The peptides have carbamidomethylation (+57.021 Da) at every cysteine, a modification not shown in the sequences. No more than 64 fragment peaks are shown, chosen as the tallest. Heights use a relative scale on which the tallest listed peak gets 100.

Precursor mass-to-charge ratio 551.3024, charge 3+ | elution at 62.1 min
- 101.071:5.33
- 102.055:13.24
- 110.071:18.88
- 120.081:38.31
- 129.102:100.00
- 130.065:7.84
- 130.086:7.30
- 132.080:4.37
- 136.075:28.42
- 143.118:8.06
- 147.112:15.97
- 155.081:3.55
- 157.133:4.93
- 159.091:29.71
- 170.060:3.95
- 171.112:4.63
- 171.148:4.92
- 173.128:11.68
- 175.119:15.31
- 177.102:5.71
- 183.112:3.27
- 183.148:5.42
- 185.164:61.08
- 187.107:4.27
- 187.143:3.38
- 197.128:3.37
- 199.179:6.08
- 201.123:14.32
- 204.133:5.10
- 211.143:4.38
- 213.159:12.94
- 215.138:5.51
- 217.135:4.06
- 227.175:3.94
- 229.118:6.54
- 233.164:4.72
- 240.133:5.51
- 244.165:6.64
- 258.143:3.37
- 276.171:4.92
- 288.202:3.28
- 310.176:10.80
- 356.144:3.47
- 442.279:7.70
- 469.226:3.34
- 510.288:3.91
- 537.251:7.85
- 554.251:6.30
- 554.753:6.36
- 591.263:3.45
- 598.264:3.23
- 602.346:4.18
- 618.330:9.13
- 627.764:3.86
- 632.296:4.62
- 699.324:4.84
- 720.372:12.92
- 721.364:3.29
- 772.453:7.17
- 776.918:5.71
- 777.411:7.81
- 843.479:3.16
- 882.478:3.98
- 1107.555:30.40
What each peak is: 147.112 (y1) | 310.176 (y2) | 510.288 (y4) | 1107.555 (y9) | 618.330 (y10++) | 720.372 (y12++) | 776.918 (y13++) | 213.159 (b2) | 129.102 (y1-H2O) | 130.086 (y1-NH3) | 882.478 (b8-H2O) | 185.164 (a2) | 356.144 (internal PEE) | 469.226 (internal PEEI) | 102.055 (Imm-E) | 120.081 (Imm-F) | 136.075 (Imm-Y)
Possible identities:
* VIGFKPEEIQ[Deamidated]TVYK (95%)
Modifications: deamidation on Q10
Elemental formula: C78H122N16O23
Monoisotopic mass: 1650.8869 Da
Source protein: Unconventional myosin-Id (MYO1D, O94832)
Protein positions: 256-269
Protein's organism: Homo sapiens
Residues the ladder does not order: G3-F4, P6-Q10, T11-V12

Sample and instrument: The sample comes from Homo sapiens. The proteins underwent trypsin digestion. Which instrument and fragmentation? Q Exactive and HCD.